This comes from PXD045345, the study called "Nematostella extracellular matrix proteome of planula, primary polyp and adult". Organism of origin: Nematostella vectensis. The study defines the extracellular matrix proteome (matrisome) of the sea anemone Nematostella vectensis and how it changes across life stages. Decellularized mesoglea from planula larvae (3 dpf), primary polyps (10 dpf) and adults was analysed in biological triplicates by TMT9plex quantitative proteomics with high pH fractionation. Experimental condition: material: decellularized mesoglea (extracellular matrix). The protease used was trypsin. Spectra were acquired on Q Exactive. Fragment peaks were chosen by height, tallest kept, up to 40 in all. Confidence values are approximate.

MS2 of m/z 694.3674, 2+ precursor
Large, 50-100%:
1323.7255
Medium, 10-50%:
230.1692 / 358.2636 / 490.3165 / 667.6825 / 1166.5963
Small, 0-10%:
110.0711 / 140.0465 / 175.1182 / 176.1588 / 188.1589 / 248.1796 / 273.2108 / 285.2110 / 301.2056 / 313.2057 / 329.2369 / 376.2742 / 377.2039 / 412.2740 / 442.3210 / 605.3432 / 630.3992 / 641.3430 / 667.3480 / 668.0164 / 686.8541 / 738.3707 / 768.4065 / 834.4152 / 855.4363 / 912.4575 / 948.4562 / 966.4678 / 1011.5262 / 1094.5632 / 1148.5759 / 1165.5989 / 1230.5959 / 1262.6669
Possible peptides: {"[TMT6plex]-M[Oxidation]VGSYDNK[TMT6plex]": "high, 90%"}
PTMs: a TMT 6/10/11-plex tag on the N-terminus, oxidation on M1 and a TMT 6/10/11-plex tag on K8
Elemental formula: C54[13C]8H100N12[15N]2O19S
Calculated mass: 1386.7219 Da
Precursor mass error: -1.2 ppm
Matched intensity: 29%
Protein: cAMP-dependent protein kinase type II regulatory subunit (NEMVEDRAFT_v1g169332, A7SDH8)
Species: Nematostella vectensis
Order not fixed by the main ion series: none
Labelled peaks: {"whole tag": 230.1692, "y_1-H2O": 358.2636, "y_1": 376.2742, "b_1": 377.2039, "b_2-CH4SO": 412.2740, "y_2": 490.3165, "y_3": 605.3432, "y_4": 768.4065, "b_6-CH4SO": 834.4152, "y_5": 855.4363, "y_6": 912.4575, "b_7-CH4SO": 948.4562, "y_7": 1011.5262}